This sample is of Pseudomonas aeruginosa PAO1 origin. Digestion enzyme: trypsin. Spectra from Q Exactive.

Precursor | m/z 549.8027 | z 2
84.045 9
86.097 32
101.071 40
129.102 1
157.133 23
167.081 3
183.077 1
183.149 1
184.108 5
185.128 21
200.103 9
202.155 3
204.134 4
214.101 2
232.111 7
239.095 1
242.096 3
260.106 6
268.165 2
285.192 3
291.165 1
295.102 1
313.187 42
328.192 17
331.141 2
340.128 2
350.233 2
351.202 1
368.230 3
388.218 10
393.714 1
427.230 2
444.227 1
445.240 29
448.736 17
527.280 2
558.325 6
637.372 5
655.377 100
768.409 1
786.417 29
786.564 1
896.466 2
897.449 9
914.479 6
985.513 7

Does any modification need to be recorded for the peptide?
No, none to report.

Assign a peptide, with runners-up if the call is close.
LAQMPLGPSGK (0.99)

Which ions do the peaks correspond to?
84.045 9 Imm-Q-NH3
86.097 32 Imm-L/I
101.071 40 Imm-Q
129.102 1 y1-H2O
157.133 23 a2
167.081 3 ?
183.077 1 ?
183.149 1 ?
184.108 5 ?
185.128 21 b2
200.103 9 internal AQ
202.155 3 ?
204.134 4 y2
214.101 2 ?
232.111 7 internal QM-CO
239.095 1 ?
242.096 3 ?
260.106 6 internal QM
268.165 2 internal PLG
285.192 3 a3
291.165 1 y3
295.102 1 ?
313.187 42 b3
328.192 17 y7 2+
331.141 2 internal AQM
340.128 2 ?
350.233 2 ?
351.202 1 ?
368.230 3 ?
388.218 10 y4
393.714 1 y8 2+
427.230 2 y5-H2O
444.227 1 b4
445.240 29 y5
448.736 17 y9-H2O 2+
527.280 2 ?
558.325 6 y6
637.372 5 y7-H2O
655.377 100 y7
768.409 1 y8-H2O
786.417 29 y8
786.564 1 ?
896.466 2 y9-H2O
897.449 9 y9-NH3
914.479 6 y9
985.513 7 y10

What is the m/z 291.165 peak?
m/z: 291.165 | Ion: y3 | Description: the last 3 residues (SGK), charge 1+